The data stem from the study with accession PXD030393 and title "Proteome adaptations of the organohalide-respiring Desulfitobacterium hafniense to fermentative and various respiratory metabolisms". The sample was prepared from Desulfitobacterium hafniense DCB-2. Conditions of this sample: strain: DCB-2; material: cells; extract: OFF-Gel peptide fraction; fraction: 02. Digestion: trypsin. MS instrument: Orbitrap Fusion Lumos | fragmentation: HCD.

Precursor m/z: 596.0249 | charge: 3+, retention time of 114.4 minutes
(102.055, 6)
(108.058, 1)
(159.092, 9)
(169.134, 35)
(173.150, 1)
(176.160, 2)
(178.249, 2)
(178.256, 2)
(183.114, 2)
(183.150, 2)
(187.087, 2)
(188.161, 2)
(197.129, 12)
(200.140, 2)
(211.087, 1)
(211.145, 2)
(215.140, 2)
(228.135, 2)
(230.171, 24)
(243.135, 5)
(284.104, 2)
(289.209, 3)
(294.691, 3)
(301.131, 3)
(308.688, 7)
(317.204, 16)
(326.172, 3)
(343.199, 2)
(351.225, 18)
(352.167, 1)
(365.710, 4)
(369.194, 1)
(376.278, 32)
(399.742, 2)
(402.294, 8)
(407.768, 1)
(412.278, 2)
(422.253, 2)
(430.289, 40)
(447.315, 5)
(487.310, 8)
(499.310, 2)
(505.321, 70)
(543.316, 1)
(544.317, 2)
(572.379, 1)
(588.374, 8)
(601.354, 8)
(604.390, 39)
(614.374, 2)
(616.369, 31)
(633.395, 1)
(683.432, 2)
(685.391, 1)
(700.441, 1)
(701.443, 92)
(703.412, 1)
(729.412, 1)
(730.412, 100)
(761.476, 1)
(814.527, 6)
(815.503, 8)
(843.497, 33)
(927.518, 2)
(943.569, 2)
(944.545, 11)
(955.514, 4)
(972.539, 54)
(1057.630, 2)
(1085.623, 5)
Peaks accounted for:
y1 +K(tmt) 376.278
y2 +E 505.321
y3 +V 604.390
y4 +P 701.443
y4(2+) 351.225
y5 +L 814.527
y5(2+) 407.768
y6 +E 943.569
b1 +(tmt)-S 317.204
b2 +L 430.289
b3 +W 616.369
b4 +N 730.412
b5 +L 843.497
b6 +E 972.539
b7 +L 1085.623
y2-H2O 487.310
y4-H2O 683.432
b2-H2O 412.278
b6-NH3 955.514
a1 289.209
a2 402.294
a3 588.374
a5 815.503
a6 944.545
a7 1057.630
int(PV-CO) 169.134
int(LP-CO) 183.150
int(PV) 197.129
int(NL-CO) 200.140
int(LP) 211.145
int(LE-CO) 215.140
int(NL) 228.135
int(LE) 243.135
int(WN) 301.131
int(PVE) 326.172
imm E 102.055
imm W 159.092
intact tag 230.171
Peptide: (tmt)-SLWNLELPVEK(tmt) 99%
Mods: a TMT 6/10/11-plex tag on the N-terminus and a TMT 6/10/11-plex tag on K11; Theoretical neutral mass: 1785.0442 Da; Precursor error: +4.8 ppm; Explained intensity: 91%; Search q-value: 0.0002; Protein match: Isoleucine--tRNA ligase (ileS, B8FT35); Location: 275-285; Organism: Desulfitobacterium hafniense; Order not fixed by the main ion series: none